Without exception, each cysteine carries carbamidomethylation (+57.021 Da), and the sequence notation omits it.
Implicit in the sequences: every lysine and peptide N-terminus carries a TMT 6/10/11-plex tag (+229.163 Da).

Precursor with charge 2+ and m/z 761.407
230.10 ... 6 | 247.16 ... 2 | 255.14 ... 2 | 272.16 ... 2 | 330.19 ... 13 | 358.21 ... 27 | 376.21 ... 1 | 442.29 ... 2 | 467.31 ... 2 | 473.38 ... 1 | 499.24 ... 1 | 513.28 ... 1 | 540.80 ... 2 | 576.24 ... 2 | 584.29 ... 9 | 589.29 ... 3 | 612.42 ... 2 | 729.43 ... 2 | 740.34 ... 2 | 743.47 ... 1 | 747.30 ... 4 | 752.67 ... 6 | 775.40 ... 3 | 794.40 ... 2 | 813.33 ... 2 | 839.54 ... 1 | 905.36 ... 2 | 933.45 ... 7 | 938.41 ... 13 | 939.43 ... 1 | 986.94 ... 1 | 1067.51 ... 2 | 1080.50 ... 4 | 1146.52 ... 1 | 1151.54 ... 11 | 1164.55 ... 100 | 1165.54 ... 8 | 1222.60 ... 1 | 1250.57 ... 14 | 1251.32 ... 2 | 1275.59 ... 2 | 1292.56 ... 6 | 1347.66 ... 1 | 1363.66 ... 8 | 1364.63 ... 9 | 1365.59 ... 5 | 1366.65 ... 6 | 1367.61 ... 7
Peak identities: 272.16 is y2+ | 330.19 is a1+ | 358.21 is b1+ | 442.29 is y4+ | 584.29 is b3+ | 589.29 is y5+ | 747.30 is b4+ | 775.40 is y6+ | 933.45 is b5+ | 938.41 is y7+ | 939.43 is y7+ 13C | 1080.50 is b6+ | 1146.52 is y9-H2O+ | 1151.54 is b7+ | 1164.55 is y9+ | 1165.54 is y9+ 13C | 1250.57 is b8+ | 1347.66 is b9+
Candidate: QPEYWFAVPR [0.99]
Mods: only the fixed ones
Monoisotopic mass: 1520.7979 Da
Bond coverage: 8 of 9
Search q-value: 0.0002
Protein match: Nuclear receptor coactivator 7 (NCOA7, Q8NI08)
Protein's organism: Homo sapiens

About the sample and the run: Sample: Homo sapiens. Sample details: run type: fraction series; strain: Jurkat; material: cells; health: T-cell acute lymphoblastic leukemia cell line; time: 4 hours; tmt channels: vehicle (DMSO) x3, ALV1 1 µM, ALV2 1 µM; fraction: 4. Digestion was done with trypsin. The peptide ions were fragmented by CID; the mass spectrometer was Orbitrap Fusion Lumos. Low-resolution MS/MS; allow 0.5 m/z on fragment masses.